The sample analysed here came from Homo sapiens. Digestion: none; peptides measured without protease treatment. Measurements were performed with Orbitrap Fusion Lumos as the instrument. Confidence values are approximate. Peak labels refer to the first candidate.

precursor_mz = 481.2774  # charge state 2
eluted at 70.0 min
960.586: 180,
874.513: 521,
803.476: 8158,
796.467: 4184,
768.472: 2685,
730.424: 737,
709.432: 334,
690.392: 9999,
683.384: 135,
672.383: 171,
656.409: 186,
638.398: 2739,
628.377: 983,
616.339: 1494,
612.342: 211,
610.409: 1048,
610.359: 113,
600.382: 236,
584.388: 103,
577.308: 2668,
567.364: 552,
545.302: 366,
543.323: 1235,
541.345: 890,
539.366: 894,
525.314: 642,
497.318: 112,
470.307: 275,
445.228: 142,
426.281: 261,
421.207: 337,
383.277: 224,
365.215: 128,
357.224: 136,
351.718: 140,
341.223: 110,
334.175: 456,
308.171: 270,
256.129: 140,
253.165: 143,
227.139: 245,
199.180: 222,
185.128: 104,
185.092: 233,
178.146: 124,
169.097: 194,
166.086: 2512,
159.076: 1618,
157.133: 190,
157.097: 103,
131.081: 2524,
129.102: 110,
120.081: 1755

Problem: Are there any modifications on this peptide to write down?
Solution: Negative.

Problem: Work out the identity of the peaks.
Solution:
y1 +F 166.086
y3 +PA 334.175
y4 +S 421.207
y5 +R 577.308
y6 +L 690.392
y7 +I 803.476
y8 +A 874.513
b2 +SA 159.076
b5 +ILR 541.345
b6 +S 628.377
b8 +PA 796.467
y6-H2O 672.383
a2 131.081
a6 600.382
a8 768.472
internal SP-CO 157.097
internal AI-CO 157.133
internal PA 169.097
internal SP 185.092
internal AI 185.128
internal SPA 256.129
internal LRS 357.224
internal ILR 383.277
internal ILRS 470.307
imm F 120.081

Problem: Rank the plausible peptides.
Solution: SAILRSPAF (99%)

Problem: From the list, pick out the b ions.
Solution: b2, b5, b6 and b8.